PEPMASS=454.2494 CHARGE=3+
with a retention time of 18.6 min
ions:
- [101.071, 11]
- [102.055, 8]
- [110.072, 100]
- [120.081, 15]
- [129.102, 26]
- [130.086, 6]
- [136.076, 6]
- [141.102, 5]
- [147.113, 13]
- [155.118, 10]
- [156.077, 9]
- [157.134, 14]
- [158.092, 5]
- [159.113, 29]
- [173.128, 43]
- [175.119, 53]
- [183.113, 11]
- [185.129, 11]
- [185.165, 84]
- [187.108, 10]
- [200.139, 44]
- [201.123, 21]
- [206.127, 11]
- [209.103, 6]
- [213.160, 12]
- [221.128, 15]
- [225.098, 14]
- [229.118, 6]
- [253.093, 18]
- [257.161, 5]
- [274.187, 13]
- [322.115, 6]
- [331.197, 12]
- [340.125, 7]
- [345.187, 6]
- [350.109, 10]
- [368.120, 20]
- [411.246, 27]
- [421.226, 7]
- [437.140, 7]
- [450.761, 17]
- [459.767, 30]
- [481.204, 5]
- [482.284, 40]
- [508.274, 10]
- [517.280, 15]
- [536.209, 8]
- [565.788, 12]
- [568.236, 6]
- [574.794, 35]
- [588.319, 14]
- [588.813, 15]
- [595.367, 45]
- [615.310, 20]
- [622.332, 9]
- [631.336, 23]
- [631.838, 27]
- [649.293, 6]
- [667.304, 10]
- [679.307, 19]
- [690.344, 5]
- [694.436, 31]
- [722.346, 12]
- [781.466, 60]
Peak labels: y1 = 175.12; y2 = 274.19; y3 = 411.25; y3++ = 206.13; y4 = 482.28; y5 = 595.37; y6 = 694.44; y7 = 781.47; y8++ = 459.77; y9++ = 517.28; y9+++ = 345.19; y10++ = 574.79; y11++ = 631.34; y11+++ = 421.23; b2 = 213.16; b6 = 667.30; y1-NH3 = 158.09; y2-NH3 = 257.16; y8-H2O++ = 450.76; y9-H2O++ = 508.27; y10-H2O++ = 565.79; y11-H2O++ = 622.33; b6-H2O = 649.29; a2 = 185.17; int(LA-CO) = 157.13; int(SV-CO) = 159.11; int(LA) = 185.13; int(SV) = 187.11; int(LD-CO) = 201.12; int(AH) = 209.10; int(HS) = 225.10; int(LD) = 229.12; int(DH) = 253.09; int(DHS-H2O) = 322.12; int(DHS) = 340.13; int(DDH) = 368.12; int(LDDH) = 481.20; Imm-H = 110.07; y11++ iso1 = 631.84
Hits: {"VLDDHSVLAHVR": "99%"}
Calculated mass: 1359.7259 Da | Precursor error: +0.3 ppm | Intensity explained: 71% | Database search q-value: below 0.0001 | Protein's organism: Aliivibrio salmonicida | Order not shown by the fragments: none

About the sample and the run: Organism: Aliivibrio salmonicida LFI1238. Recorded for this sample: strain: LFI1238; medium: minimal medium with 1% beta-chitin as sole carbon source; time: mid-exponential phase. enzyme=trypsin. Instrument and fragmentation method: Q Exactive, HCD.